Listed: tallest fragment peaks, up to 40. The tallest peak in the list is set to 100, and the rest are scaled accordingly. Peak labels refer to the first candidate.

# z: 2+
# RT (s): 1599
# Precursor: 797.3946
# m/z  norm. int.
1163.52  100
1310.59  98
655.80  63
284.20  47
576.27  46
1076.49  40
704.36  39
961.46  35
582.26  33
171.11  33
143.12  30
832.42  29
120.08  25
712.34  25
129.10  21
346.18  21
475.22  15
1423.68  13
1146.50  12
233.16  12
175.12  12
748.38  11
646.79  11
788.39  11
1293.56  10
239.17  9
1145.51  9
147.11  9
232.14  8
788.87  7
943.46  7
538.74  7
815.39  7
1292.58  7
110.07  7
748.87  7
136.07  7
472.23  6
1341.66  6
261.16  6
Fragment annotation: y1 at 175.12; y2 at 232.14; y3 at 346.18; y4 at 475.22; y5 at 576.27; y6 at 704.36; y7 at 832.42; y8 at 961.46; y9 at 1076.49; y9 2+ at 538.74; y10 at 1163.52; y10 2+ at 582.26; y11 at 1310.59; y11 2+ at 655.80; y12 at 1423.68; y12 2+ at 712.34; b2 at 171.11; b3 at 284.20; y8-H2O at 943.46; y8-H2O 2+ at 472.23; y10-H2O at 1145.51; y10-NH3 at 1146.50; y11-H2O at 1292.58; y11-NH3 at 1293.56; y11-H2O 2+ at 646.79; a2 at 143.12; precursor-H2O 2+ at 788.39; int. IF-CO at 233.16; int. IF at 261.16; imm F at 120.08
Potential peptides:
  GLIFSDEQKTENGR (confident, 99%)
Modified residues: none
Chemical formula: C67H108N20O25
Theoretical neutral mass: 1592.7794 Da
Matched intensity: 90%
Bond coverage: 12 of 13
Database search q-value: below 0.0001
Observed mass: 1592.775 Da

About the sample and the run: Peptides were generated by digestion with trypsin. The fragmentation method was HCD, and the measurements were made on Orbitrap Exploris 480.